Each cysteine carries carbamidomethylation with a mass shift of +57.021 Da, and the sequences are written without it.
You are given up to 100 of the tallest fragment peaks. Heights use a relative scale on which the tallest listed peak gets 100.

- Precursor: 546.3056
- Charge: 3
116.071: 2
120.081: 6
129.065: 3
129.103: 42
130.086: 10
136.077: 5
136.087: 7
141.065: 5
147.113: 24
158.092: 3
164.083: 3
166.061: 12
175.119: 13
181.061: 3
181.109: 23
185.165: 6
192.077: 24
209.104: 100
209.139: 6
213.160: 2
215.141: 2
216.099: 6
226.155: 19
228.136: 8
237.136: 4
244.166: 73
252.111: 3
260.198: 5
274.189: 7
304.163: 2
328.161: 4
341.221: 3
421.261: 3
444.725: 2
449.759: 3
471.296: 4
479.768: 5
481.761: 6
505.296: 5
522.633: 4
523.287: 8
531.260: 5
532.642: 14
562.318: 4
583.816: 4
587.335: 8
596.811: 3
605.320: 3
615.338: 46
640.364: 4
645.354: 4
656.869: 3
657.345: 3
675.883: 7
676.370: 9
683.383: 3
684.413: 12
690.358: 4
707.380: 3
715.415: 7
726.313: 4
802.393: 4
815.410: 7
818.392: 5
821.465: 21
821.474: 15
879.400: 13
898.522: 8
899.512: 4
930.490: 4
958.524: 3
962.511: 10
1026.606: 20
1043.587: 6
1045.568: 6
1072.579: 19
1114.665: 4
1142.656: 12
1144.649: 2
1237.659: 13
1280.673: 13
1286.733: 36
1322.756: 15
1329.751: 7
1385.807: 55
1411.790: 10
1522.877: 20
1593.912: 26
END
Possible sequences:
1. AHVIK[+43.0058]SHHNVGGLPK, probability 80%
Neutral mass: 1635.895 Da
Ions assigned:
y1-H2O: 129.103
y1-NH3: 130.086
y1: 147.113
a2: 181.109
b2: 209.104
y2-H2O: 226.155
int GGL: 228.136
y2: 244.166
int NVGG: 328.161
b4: 421.261
y5: 471.296
y9^2+: 479.768
y14^3+: 522.633
y10^2+: 523.287
b10^2+: 583.816
y12-NH3^2+: 656.869
y7: 684.413
y8: 821.465
y9: 958.524
y10: 1045.568
b12: 1280.673
y12: 1329.751
y13-NH3: 1411.790

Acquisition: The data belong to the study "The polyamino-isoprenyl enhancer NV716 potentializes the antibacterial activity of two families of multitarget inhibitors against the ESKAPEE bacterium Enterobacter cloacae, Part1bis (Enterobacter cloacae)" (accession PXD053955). Organism of origin: Enterobacter cloacae. Proteins were digested with trypsin. MS/MS acquired on Q Exactive Plus. Note that fragments of known charge are reported as if singly charged.